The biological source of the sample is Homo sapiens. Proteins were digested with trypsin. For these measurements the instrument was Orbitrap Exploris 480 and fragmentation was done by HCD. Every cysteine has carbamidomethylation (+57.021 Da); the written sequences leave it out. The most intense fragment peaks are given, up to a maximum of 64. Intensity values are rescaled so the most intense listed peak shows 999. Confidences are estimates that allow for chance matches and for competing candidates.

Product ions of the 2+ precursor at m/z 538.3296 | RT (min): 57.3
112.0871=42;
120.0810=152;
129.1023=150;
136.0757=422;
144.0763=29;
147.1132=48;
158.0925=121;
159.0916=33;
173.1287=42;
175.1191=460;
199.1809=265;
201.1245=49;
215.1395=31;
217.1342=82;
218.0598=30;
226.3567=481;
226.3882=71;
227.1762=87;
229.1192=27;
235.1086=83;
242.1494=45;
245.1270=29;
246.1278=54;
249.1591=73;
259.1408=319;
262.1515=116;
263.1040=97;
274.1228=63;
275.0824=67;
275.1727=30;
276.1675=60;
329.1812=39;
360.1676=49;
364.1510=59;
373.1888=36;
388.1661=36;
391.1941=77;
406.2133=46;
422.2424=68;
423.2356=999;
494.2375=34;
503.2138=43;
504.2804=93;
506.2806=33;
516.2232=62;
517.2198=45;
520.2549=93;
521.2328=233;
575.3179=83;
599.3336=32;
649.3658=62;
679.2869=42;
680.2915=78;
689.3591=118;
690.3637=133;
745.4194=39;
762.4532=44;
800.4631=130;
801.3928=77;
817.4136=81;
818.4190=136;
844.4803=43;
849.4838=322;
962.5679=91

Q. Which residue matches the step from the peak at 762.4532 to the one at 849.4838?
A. Between the peaks lies a gap of 87.0306, matching serine (S), for which the residue mass is 87.0320.

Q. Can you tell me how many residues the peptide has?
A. It has 9 residues.

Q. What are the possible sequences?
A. ILSLQVFQK - 99%

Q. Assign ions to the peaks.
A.
| m/z | ion |
|---|---|
| 849.4838 | y7 |
| 199.1809 | a2 |
| 120.0810 | F immonium |
| 129.1023 | y1-H2O |
| 504.2804 | y4-NH3 |
| 962.5679 | y8 |
| 227.1762 | b2 |
| 422.2424 | y3 |
| 649.3658 | y5 |
| 147.1132 | y1 |
| 762.4532 | y6 |
| 745.4194 | y6-NH3 |
| 275.1727 | y2 |

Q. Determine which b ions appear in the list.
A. b2.

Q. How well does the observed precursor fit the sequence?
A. Error +0.9 ppm vs. calculated m/z 538.3291.

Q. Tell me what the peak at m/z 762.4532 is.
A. Identity of m/z 762.4532: y6 - the last 6 residues (LQVFQK), charge 1+.

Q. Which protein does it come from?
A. Phosphatidate phosphatase LPIN2 (LPIN2, Q92539), residues 528 to 536.